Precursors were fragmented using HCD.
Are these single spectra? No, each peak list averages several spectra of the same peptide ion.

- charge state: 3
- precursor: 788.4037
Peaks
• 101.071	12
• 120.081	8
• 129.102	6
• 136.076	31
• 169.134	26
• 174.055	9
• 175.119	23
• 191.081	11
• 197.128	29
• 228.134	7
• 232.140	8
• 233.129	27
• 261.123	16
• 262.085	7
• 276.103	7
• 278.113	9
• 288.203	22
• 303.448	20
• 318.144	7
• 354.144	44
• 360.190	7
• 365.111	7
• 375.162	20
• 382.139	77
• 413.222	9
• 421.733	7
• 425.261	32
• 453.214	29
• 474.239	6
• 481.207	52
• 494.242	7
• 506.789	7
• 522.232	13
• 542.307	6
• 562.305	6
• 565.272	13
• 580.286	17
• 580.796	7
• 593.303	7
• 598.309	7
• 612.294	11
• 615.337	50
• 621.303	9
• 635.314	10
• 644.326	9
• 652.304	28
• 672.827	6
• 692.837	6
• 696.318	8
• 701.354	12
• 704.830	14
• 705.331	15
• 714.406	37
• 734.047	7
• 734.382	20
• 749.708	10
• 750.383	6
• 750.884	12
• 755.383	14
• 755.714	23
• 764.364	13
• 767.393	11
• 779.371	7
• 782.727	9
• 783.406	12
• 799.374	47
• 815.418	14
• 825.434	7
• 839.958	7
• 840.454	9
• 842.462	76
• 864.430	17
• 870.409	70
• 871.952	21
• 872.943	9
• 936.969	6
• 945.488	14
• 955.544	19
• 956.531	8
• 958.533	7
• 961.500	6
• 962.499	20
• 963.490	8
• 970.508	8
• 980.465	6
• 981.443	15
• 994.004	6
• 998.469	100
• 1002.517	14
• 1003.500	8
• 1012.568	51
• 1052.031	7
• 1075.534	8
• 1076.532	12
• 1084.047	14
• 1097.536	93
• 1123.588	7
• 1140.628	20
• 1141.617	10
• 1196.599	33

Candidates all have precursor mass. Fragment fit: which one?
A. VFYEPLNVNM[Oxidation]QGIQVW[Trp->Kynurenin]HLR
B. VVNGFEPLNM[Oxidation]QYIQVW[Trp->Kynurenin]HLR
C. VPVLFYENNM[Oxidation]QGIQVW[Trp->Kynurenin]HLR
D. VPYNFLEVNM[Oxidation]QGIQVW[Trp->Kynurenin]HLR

D
b and y ion matches: 17 for A, 9 for B, 17 for C and 26 for D.

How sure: very strong, 99%
Peak labels:
* 842.462 = y6
* 1012.568 = y8
* 615.337 = y4
* 714.406 = y5
* 425.261 = y3
* 136.076 = imm(Y)
* 197.128 = b2
* 169.134 = a2
* 175.119 = y1
* 755.714 = y18^3+ iso1
* 288.203 = y2
* 871.952 = y14^2+
* 1140.628 = y9
* 375.162 = int PYN
* 962.499 = b8
* 734.382 = b6
* 955.544 = y7
* 755.383 = y18^3+
* 945.488 = y15^2+
* 815.418 = y13^2+
* 1084.047 = y17^2+
* 1002.517 = y16^2+
* 522.232 = int PYNF
* 764.364 = int PYNFLE
* 783.406 = y13-CH4SO^2+
* 101.071 = imm(Q)
* 750.884 = y12^2+
* 701.354 = y11^2+
* 1076.532 = b9
* 635.314 = int PYNFL
* 1141.617 = y9 iso1
* 782.727 = p-NH3^3+
* 840.454 = y14-CH4SO^2+ iso1
* 644.326 = y10^2+
* 621.303 = b5
* 413.222 = y6-NH3^2+
* 120.081 = imm(F)
* 970.508 = y16-CH4SO^2+
* 963.490 = b8 iso1
* 1075.534 = y17-NH3^2+
* 956.531 = y7 iso1
* 598.309 = y4-NH3
* 839.958 = y14-CH4SO^2+
* 1052.031 = y17-CH4SO^2+
* 506.789 = y8^2+
* 1123.588 = y9-NH3
* 593.303 = a5
* 421.733 = y6^2+
* 825.434 = y6-NH3
* 360.190 = b3
* 936.969 = y15-NH3^2+
* 994.004 = y16-NH3^2+
* 562.305 = y9-NH3^2+
* 474.239 = b4
* 692.837 = y11-NH3^2+